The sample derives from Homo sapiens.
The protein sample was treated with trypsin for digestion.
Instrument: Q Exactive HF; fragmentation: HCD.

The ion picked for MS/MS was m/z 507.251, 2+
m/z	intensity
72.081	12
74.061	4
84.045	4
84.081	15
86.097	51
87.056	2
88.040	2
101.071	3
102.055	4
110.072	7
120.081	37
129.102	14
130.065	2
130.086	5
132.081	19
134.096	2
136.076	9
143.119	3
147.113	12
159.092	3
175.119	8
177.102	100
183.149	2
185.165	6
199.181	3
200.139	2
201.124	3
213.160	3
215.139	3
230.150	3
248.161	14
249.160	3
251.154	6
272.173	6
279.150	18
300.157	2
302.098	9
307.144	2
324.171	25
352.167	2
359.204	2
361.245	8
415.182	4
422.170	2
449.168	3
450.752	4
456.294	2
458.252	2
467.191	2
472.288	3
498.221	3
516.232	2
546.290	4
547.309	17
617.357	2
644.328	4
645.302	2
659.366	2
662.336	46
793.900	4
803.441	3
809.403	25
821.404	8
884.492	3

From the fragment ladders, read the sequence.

A precursor at m/z 507.251 with charge 2+ means a neutral mass of 1012.487 Da.

Reading the y ions from the C-terminus, with water plus a proton (19.018) as the start:
y1 147.113: +128.095 = K
y2 248.161: +101.048 = T
y3 361.245: +113.084 = L/I
y? 547.309: +186.064 = a gap (could be W, or A + D, or E + G, in either order)
y? 662.336: +115.027 = D
y? 809.403: +147.067 = F
From the last y ion up to MH+: 204.09 = a gap (could be F + G, in either order)

b series, N-terminal end first, starting from the mass of a proton (1.007):
b? 352.167: +351.160 = a gap, not read here
b? 467.191: +115.024 = D

These singly charged ions give only part of the sequence: <204.09>FD<186.064>LTK. Mass does not tell L from I, so L stands for either.

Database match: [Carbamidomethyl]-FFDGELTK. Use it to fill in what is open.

[Carbamidomethyl]-F accounts for the 204.09 gap (calc. 204.090).
GE accounts for the 186.064 gap (calc. 186.064).
The peptide's calculated mass is 1012.487 Da.

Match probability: 85%
Peaks accounted for:
y1 147.113
y2 248.161
y3 361.245
y5 547.309
y6 662.336
y7 809.403
b2 352.167
b3 467.191
y1-H2O 129.102
y1-NH3 130.086
y2-H2O 230.150
y6-H2O 644.328
a1 177.102
a2 324.171
int. LT 215.139
int. GEL 300.157
int. DGE 302.098
int. DGEL 415.182
int. FDGE 449.168
immonium T 74.061
immonium E-H2O 84.045
immonium K-NH3 84.081
immonium L/I 86.097
immonium D 88.040
immonium E 102.055
immonium F 120.081